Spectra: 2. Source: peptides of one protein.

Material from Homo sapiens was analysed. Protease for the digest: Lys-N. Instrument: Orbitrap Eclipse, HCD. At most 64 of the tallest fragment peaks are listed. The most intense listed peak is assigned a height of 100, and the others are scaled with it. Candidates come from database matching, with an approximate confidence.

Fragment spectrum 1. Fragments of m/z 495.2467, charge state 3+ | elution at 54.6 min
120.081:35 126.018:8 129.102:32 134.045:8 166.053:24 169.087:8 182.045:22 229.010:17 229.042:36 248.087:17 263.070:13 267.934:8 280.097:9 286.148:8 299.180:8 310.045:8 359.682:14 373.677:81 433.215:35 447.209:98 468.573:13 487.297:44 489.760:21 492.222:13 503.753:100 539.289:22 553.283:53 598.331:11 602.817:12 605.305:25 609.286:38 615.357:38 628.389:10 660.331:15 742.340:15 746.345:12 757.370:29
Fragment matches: 120.081 imm F, 166.053 y1, 263.070 y2-NH3, 280.097 y2, 286.148 b2, 373.677 b5^2, 447.209 b6^2, 503.753 b7^2, 553.283 b8^2, 602.817 b9^2, 609.286 b4, 746.345 b5
ID: REWHHFLVVNM[Oxidation] (confidence 0.99)

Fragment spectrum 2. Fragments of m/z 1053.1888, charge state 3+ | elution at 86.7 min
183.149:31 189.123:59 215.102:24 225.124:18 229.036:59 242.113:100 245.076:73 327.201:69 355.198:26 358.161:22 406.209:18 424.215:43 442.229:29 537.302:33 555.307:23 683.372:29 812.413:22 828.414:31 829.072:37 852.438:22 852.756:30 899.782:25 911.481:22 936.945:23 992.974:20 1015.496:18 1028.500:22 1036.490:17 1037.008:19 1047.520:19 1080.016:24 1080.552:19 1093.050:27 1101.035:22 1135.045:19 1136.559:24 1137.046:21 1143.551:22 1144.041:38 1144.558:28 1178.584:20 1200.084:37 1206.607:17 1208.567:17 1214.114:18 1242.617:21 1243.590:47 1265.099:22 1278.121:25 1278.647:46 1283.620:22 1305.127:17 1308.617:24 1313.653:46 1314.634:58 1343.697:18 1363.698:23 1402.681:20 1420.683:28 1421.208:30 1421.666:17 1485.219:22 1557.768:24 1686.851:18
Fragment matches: 189.123 y2, 242.113 b3, 327.201 a4, 355.198 b4, 358.161 internal DEL, 424.215 b5-H2O, 442.229 b5, 537.302 b6-H2O, 555.307 b6, 683.372 b7, 812.413 b8, 911.481 b9, 1047.520 parent-NH3^3, 1178.584 b21^2, 1214.114 b22^2, 1242.617 b23^2, 1278.121 b24^2, 1283.620 b12, 1305.127 b25-NH3^2, 1313.653 b25^2, 1420.683 b27^2, 1485.219 b28^2
ID: SGPLSLQEVDEQPQHPLHVTYAGAAVDELG (confidence 0.99)

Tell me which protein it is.
Phosphatidylethanolamine-binding protein 1 (PEBP1, P30086).

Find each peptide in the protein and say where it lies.
SGPLSLQEVDEQPQHPLHVTYAGAAVDELG (9-38), REWHHFLVVNM (82-92).

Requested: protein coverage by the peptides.
That is 41 of 187 residues, so 22%.